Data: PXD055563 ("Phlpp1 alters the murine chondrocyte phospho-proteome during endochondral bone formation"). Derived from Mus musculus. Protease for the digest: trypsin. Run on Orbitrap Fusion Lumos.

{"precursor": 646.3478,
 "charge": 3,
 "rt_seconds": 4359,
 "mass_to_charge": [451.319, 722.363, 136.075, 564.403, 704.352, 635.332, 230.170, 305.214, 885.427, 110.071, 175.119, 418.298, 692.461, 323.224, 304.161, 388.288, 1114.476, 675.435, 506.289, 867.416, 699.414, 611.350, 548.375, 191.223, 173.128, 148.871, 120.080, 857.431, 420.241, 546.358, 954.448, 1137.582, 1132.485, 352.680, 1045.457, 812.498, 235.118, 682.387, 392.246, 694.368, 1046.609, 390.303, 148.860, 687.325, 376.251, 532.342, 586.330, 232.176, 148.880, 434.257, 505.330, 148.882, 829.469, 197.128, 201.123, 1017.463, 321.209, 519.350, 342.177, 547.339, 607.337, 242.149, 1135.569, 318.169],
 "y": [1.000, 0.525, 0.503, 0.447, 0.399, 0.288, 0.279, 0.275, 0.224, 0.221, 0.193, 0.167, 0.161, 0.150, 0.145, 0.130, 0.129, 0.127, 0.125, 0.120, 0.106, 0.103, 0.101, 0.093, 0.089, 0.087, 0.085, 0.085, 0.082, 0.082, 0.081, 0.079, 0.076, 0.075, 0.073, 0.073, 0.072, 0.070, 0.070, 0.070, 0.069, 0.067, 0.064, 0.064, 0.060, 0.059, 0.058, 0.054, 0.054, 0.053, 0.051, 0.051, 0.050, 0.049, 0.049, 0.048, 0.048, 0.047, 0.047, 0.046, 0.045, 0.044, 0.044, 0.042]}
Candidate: (+304.21)-SNESYC(+57.02)SLQIK(+304.21)
Est. probability: 99%
Modifications: a TMTpro tag on the N-terminus, carbamidomethylation on C6 and a TMTpro tag on K11
Theoretical neutral mass: 1936.0221 Da
Share of listed intensity explained: 58%
Bond coverage: 10 of 10
Species: Mus musculus
Order not fixed by the main ion series: none
Ion assignments: 451.32 y1+, 722.36 b4+, 136.08 Y immonium, 564.40 y2+, 704.35 b4-H2O+, 635.33 b3+, 305.21 cleaved tag, 885.43 b5+, 692.46 y3+, 1114.48 b7-H2O+, 675.44 y3-NH3+, 506.29 b2+, 867.42 b5-H2O+, 173.13 internal-SL-CO, 857.43 a5+, 1132.49 b7+, 1045.46 b6+, 392.25 b1+, 694.37 a4+, 201.12 internal-SL, 1017.46 a6+, 607.34 a3+, 242.15 internal-LQ
Further peaks fit a co-eluting peptide: (+304.21)-LQM(+15.99)EAPHIIVGTPGR (3+, m/z 647.03): 175.12 y1+, 546.36 b2+, 586.33 y6+, 699.41 y7+, 812.50 y8+, 1046.61 y10+